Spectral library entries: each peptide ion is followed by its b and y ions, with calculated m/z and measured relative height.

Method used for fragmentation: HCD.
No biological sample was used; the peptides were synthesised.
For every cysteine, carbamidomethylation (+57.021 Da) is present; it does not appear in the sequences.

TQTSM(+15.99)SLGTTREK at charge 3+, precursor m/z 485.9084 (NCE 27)
147.1128 20 y1+, 230.1135 240 b2+, 317.6796 10 y5++, 331.1612 20 b3+,
346.1903 40 y6++, 519.7661 50 y9++, 533.3042 30 y4+, 563.2820 150 y10++,
613.8059 1000 y11++, 634.3519 30 y5+, 652.2607 30 b6+, 677.8352 50 y12++,
691.3734 250 y6+, 804.4574 20 y7+, 891.4894 30 y8+

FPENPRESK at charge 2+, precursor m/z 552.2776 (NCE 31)
147.1128 40 y1+, 234.1448 60 y2+, 245.1284 80 b2+, 365.6957 20 y6++,
374.1711 50 b3+, 430.2170 40 y7++, 478.7434 1000 y8++, 616.3413 180 y5+,
730.3842 210 y6+, 859.4268 260 y7+, 870.4105 40 b7+, 956.4796 140 y8+

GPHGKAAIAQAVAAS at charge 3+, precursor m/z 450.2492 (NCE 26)
106.0499 540 y1+, 155.0815 10 b2+, 177.0870 300 y2+, 248.1241 40 y3+,
292.1404 30 b3+, 310.1692 10 b7++, 366.7112 50 b8++, 402.2298 60 b9++,
466.2591 150 b10++, 477.2568 10 b5+, 501.7776 1000 b11++, 529.3036 40 y12++,
548.2939 20 b6+, 551.3118 600 b12++, 586.8304 470 b13++, 619.3311 50 b7+,
622.3489 70 b14++, 732.4152 50 b8+, 803.4523 70 b9+, 931.5108 10 b10+,
1002.5479 30 b11+

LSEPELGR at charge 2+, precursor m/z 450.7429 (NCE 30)
175.1190 40 y1+, 201.1234 120 b2+, 232.1404 120 y2+, 286.1635 230 y5++,
345.2245 140 y3+, 474.2671 90 y4+, 571.3198 1000 y5+, 700.3624 220 y6+,
787.3945 370 y7+

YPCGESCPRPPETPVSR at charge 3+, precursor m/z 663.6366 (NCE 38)
175.1190 480 y1+, 261.1234 150 b2+, 262.1510 70 y2+, 441.7376 110 y8++,
458.2722 90 y4+, 559.3198 240 y5+, 568.3146 250 y10++, 648.3299 120 y11++,
691.8459 370 y12++, 756.3672 150 y13++, 784.8779 770 y14++, 864.8932 1000 y15++,
882.4680 430 y8+, 913.4196 110 y16++

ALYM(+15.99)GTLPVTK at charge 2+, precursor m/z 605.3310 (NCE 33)
147.1128 100 y1+, 185.1284 260 b2+, 248.1605 320 y2+, 347.2289 40 y3+,
348.1918 170 b3+, 431.7388 60 y8++, 444.2816 1000 y4+, 495.2272 30 b4+,
513.2704 180 y9++, 557.3657 150 y5+, 569.8124 10 y10++, 653.2963 10 b6+,
658.4134 80 y6+, 715.4349 960 y7+, 766.3804 10 b7+, 862.4703 380 y8+,
1025.5336 170 y9+

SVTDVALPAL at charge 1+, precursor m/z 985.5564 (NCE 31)
187.1077 298 b2+, 300.1918 1000 y3+, 403.1823 440 b4+, 413.2758 333 y4+,
502.2508 476 b5+, 573.2878 786 b6+

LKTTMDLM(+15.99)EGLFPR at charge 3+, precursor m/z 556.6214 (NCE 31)
175.1190 170 y1+, 242.1863 170 b2+, 272.1717 480 y2+, 343.2340 40 b3+,
345.6782 30 b6++, 402.2202 40 b7++, 419.2401 590 y3+, 433.2155 140 y7++,
489.7575 80 y8++, 532.3242 260 y4+, 575.3221 40 b5+, 589.3456 1000 y5+,
690.3491 280 b6+, 718.3882 960 y6+, 777.8864 40 y13++, 803.4332 300 b7+,
865.4236 190 y7+, 950.4686 50 b8+, 1136.5326 40 b10+

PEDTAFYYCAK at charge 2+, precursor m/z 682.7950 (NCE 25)
147.1128 50 y1+, 218.1499 70 y2+, 227.1026 540 b2+, 342.1296 450 b3+,
378.1806 170 y3+, 443.1772 190 b4+, 514.2144 230 b5+, 541.2439 260 y4+,
661.2828 150 b6+, 704.3073 420 y5+, 824.3461 90 b7+, 851.3756 680 y6+,
922.4128 410 y7+, 987.4094 40 b8+, 1023.4604 320 y8+, 1138.4874 1000 y9+,
1147.4401 20 b9+, 1218.4772 20 b10+, 1267.5299 410 y10+

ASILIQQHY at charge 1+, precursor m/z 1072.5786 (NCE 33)
159.0764 10 b2+, 272.1605 600 b3+, 319.1401 980 y2+, 385.2445 1000 b4+,
447.1987 170 y3+, 498.3286 280 b5+, 575.2573 200 y4+, 626.3872 100 b6+,
688.3413 210 y5+, 754.4457 100 b7+, 801.4254 120 y6+, 891.5047 120 b8+,
914.5094 40 y7+, 1001.5414 20 y8+

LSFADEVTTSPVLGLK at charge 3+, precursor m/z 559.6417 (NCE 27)
147.1128 150 y1+, 201.1234 1000 b2+, 317.2183 130 y3+, 419.2289 60 b4+,
430.3024 120 y4+, 534.2559 170 b5+, 626.4236 180 y6+, 629.8481 90 y12++,
663.2985 300 b6+, 665.3666 130 y13++, 713.4556 150 y7+, 738.9009 200 y14++,
762.3668 130 b7+, 782.4169 170 y15++, 814.5033 260 y8+, 915.5510 780 y9+,
1014.6194 180 y10+, 1143.6620 40 y11+, 1258.6890 50 y12+